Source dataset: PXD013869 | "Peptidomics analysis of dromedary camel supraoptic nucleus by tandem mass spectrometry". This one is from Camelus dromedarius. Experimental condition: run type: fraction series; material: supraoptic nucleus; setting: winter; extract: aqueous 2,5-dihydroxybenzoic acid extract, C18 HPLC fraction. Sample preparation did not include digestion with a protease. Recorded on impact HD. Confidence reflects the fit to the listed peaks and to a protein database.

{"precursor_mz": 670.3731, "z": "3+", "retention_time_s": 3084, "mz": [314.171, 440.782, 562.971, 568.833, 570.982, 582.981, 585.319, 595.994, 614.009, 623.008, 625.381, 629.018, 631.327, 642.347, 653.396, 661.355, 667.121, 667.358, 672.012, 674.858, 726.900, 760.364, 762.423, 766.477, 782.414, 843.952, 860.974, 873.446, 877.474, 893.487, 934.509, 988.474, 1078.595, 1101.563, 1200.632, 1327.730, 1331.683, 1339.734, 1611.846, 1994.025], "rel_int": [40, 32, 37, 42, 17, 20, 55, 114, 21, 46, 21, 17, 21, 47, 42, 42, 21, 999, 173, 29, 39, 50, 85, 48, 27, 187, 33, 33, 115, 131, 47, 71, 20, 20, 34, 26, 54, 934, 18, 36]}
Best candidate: AAIPKDKAILDIERPDLM (fairly high)
Calculated mass: 2008.1027 Da
Error: -2.6 ppm
Intensity explained: 11%
Backbone bonds with an ion: 6 of 17
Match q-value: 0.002
Protein: Dematin (Dematin, A0A5N4CB18)
Location: 20-37
Taxon: Camelus dromedarius
Order taken from the database: A1-I3, P4-I9, R14-M18
Ion assignments: [(568.833, "b11++"), (585.319, "y15+++"), (625.381, "b12++"), (631.327, "y5"), (760.364, "y6"), (873.446, "y7"), (877.474, "y15++"), (988.474, "y8"), (1101.563, "y9")]